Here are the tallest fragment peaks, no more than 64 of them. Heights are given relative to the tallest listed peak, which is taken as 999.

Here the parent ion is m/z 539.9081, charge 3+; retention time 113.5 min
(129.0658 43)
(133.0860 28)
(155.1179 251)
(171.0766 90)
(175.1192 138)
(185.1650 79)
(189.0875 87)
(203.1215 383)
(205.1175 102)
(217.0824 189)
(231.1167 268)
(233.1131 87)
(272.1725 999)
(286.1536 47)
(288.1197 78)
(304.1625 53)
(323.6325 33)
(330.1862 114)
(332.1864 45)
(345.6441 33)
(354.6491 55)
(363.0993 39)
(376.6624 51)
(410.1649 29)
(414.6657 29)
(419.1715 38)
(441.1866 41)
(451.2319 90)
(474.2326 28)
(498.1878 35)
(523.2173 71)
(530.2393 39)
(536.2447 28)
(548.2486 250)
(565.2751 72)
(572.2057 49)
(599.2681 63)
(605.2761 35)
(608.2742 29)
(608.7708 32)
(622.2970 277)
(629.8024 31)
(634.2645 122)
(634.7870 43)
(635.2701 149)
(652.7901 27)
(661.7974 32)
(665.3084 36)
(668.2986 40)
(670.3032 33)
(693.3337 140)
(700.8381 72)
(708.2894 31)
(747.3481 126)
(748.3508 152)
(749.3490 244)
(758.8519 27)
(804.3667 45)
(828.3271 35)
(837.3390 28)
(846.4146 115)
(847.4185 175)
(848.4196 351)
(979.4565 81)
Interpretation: TDAATLAQEAGNFER with an aluminium ion in place of three protons (+23.958 Da); the site is not settled
Assignment confidence: highly likely, 90%
Protein: ESAT-6-like protein EsxB (esxB, P9WNK5)
Organism: Mycobacterium tuberculosis
Neutral mass: 1616.702 Da
Interpreted peaks:
- 175.1192: y1
- 304.1625: y2
- 451.2319: y3
- 565.2751: y4
- 622.2970: y5
- 693.3337: y6
- 523.2173: y9++
- 217.0824: b2
- 288.1197: b3
- 286.1536: y2-H2O
- 548.2486: y4-NH3
- 605.2761: y5-NH3
- 828.3271: y7-H2O
- 414.6657: y7-H2O++
- 189.0875: a2

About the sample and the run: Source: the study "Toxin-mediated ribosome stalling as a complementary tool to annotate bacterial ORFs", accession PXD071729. This one is from Mycobacterium tuberculosis H37Rv. Digestion enzyme: trypsin. Spectra from Orbitrap Eclipse.